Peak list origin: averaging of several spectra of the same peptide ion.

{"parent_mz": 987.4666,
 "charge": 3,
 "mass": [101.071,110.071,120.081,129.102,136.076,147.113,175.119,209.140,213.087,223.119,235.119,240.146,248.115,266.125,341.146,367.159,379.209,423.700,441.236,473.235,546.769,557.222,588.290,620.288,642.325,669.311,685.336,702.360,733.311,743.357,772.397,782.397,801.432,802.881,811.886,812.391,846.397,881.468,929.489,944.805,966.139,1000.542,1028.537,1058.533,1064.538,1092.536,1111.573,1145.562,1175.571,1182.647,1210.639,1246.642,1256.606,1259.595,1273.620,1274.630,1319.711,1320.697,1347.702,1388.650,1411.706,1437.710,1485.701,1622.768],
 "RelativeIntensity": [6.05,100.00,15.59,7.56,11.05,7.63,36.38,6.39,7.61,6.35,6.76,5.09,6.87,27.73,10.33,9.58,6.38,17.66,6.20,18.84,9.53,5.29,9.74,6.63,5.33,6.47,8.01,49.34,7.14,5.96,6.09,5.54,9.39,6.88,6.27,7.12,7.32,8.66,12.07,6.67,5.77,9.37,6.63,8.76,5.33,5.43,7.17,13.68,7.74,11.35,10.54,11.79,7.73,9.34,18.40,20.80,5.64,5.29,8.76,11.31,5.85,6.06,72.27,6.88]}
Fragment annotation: 101.071: imm(Q); 110.071: imm(H); 120.081: imm(F); 136.076: imm(Y); 175.119: y1; 213.087: PD internal; 235.119: HP internal; 240.146: b2-CH4SO; 341.146: PDQ internal; 367.159: b5++; 423.700: b6++; 473.235: b7++; 546.769: b8++; 557.222: PDQSE internal; 620.288: b9++; 669.311: b5-CH4SO; 685.336: y6-NH3; 702.360: y6; 733.311: b5; 743.357: y13++; 782.397: b6-CH4SO; 801.432: y7; 802.881: y14-H2O++; 811.886: y14++; 812.391: y14++ M+1; 846.397: b6; 881.468: b7-CH4SO; 929.489: y8; 966.139: precursor-CH4SO+++; 1028.537: b8-CH4SO; 1058.533: y9; 1064.538: a8; 1092.536: b8; 1145.562: y10; 1175.571: b9-CH4SO; 1256.606: y11-NH3; 1273.620: y11; 1274.630: b10-CH4SO; 1388.650: y12; 1411.706: b11-CH4SO; 1485.701: y13; 1622.768: y14
Possible identities:
  M(+15.99)RHYEIVFM(+15.99)VHPDQSEQVPGMIER | 0.99
Mods: oxidation on M1 and oxidation on M9 | Calculated monoisotopic mass: 2959.3779 Da | Intensity explained: 76% | Bonds covered: 15 of 23 | Residues whose order the peaks leave open: M1-E5, P19-E23

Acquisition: This one is from Escherichia coli. Precursors were fragmented using HCD.